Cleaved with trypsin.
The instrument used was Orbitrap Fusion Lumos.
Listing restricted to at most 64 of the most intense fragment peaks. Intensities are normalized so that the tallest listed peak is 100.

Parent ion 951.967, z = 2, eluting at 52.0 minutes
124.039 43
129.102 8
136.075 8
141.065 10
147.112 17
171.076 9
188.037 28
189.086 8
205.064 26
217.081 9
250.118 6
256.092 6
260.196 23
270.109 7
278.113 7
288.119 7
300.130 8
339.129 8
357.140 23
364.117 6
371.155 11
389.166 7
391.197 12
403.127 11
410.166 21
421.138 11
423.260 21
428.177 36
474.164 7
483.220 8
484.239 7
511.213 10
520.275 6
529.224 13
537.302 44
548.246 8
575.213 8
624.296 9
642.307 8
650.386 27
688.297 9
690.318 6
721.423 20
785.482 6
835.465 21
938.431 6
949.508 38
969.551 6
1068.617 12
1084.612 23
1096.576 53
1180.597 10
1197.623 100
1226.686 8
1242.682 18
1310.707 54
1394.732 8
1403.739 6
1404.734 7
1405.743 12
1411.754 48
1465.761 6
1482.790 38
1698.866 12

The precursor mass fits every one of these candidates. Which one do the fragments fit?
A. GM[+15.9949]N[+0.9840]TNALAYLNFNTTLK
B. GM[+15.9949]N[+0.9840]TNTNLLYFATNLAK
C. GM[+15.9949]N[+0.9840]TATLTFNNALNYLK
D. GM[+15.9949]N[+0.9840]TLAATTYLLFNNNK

C fits best. Matched b and y ions by option: 6 for A, 5 for B, 16 for C and 5 for D.

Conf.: 95%
Ions assigned:
ion	m/z
y1-H2O	129.102
imm Y	136.075
b2-CH4SO	141.065
y1	147.112
internal N[+0.9840]T-CO	189.086
b2	205.064
internal N[+0.9840]T	217.081
internal NY-CO	250.118
b3-CH4SO	256.092
y2	260.196
internal N[+0.9840]TA-H2O	270.109
internal NY	278.113
internal N[+0.9840]TA	288.119
internal NNA	300.130
b4-CH4SO	357.140
internal M[+15.9949]N[+0.9840]T	364.117
internal N[+0.9840]TAT	389.166
internal LNY	391.197
b4-H2O	403.127
b4	421.138
y3	423.260
b5-CH4SO	428.177
b5-H2O	474.164
y4-NH3	520.275
b6-CH4SO	529.224
y4	537.302
b6-H2O	575.213
b7-CH4SO	642.307
y5	650.386
b7-H2O	688.297
y6	721.423
y7	835.465
y8	949.508
y9	1096.576
y10-NH3	1180.597
y10	1197.623
y11	1310.707
y12-NH3	1394.732
y12	1411.754
y13-NH3	1465.761
y13	1482.790
y15	1698.866